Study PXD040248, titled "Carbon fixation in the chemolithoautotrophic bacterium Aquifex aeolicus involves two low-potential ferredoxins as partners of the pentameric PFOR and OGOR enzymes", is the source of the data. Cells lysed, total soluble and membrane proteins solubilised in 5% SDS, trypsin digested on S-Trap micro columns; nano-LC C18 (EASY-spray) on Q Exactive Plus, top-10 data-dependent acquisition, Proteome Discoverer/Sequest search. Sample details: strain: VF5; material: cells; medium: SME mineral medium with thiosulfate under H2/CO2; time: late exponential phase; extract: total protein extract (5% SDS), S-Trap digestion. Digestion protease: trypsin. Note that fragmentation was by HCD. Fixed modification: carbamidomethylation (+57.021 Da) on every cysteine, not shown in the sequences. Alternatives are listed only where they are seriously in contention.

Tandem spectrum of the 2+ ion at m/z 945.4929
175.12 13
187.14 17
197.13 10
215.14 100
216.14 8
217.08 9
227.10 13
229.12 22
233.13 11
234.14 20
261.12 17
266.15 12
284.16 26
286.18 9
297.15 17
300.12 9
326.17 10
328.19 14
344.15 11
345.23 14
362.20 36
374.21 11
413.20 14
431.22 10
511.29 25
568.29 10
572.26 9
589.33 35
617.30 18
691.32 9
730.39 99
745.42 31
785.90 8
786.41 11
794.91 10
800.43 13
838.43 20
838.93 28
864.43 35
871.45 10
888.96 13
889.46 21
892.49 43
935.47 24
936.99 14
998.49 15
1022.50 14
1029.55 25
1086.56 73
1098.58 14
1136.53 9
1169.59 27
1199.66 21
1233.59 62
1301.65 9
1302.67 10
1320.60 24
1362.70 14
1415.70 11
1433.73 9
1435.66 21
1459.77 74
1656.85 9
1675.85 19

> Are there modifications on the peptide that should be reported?
No, none to report.

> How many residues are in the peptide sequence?
19 residues in total.

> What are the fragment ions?
b2 215.14
y15 2+ 730.39
y15 1459.77
y12 1086.56
y10 892.49
y4 362.20
y7 589.33
y9 745.42
y17 2+ isotope 838.93
b3-H2O 284.16
y11 1029.55
y18 2+ isotope 889.46
y13 1199.66
y2 234.14
y17 2+ 838.43
y17 1675.85
PY internal 261.12
a2 187.14
b9 998.49
parent-NH3 2+ 936.99
y14 1362.70
b4-H2O 413.20
EP internal 227.10
y18 2+ 888.96
PY-CO internal 233.13
PYL internal 374.21
b14 1415.70
b7-H2O 786.41
b2-H2O 197.13
PYLGH internal 568.29
y16 2+ 794.91
b4 431.22
b17 1656.85
SE internal 217.08
b12 1301.65
b6 691.32
y16-H2O 2+ 785.90
y2-H2O 216.14

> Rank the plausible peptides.
ITSEPYLGHFGVGGIGASK
Certainty: 99%

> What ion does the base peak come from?
Assignment for m/z 215.14: b2, i.e. the first 2 residues (IT), charge 1+.